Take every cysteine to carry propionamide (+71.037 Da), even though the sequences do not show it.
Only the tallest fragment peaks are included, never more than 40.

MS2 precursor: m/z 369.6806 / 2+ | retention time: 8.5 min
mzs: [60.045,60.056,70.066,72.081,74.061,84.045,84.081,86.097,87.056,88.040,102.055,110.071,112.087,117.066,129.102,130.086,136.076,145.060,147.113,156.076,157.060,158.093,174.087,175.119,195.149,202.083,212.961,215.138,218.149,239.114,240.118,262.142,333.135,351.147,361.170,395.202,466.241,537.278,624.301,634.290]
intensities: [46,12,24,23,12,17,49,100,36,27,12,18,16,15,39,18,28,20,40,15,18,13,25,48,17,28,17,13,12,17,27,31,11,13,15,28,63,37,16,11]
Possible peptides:
1) NSAAGYR (0.99)
Modifications: none; Chemical formula: C30H47N11O11; Precursor mass error: +1.3 ppm; Share of listed intensity explained: 37%; Bonds covered: 4 of 6; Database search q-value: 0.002; Species: Bos taurus; Measured neutral mass: 737.347 Da; Order not shown by the fragments: N1-S2, G5-Y6
What each peak is: y1 = 175.119 | y3 = 395.202 | y4 = 466.241 | y5 = 537.278 | b2 = 202.083 | y1-NH3 = 158.093 | a1 = 87.056 | a2 = 174.087 | precursor-NH3²⁺ = 361.170 | imm S = 60.045 | imm R-NH3 = 112.087 | imm Y = 136.076

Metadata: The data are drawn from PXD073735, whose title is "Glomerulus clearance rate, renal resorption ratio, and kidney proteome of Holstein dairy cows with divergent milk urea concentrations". The specimen is from Bos taurus. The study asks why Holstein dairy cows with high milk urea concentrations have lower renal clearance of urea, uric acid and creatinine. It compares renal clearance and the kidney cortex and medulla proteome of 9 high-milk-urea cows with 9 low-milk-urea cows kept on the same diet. Experimental condition: strain: German Holstein; material: kidney cortex and medulla; medium: total mixed ration, 15% crude protein. Digested with trypsin. Tandem mass spectra were obtained on Q Exactive HF.